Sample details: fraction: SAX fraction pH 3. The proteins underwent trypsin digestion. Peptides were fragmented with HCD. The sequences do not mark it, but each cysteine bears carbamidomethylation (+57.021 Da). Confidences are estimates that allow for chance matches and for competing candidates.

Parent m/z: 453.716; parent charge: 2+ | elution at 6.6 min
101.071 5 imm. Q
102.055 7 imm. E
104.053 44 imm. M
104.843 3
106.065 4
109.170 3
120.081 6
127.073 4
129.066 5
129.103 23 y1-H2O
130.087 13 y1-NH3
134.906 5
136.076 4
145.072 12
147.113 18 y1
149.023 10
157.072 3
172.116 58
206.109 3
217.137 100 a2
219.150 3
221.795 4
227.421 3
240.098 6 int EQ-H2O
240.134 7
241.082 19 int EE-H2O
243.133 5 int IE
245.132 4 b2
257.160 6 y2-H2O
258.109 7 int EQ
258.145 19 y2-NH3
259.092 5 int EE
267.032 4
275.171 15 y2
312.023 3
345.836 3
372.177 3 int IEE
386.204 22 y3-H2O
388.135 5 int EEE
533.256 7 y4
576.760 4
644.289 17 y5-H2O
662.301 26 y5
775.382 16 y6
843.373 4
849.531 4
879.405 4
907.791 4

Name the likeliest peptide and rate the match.
1. MIEEEQK, 0.99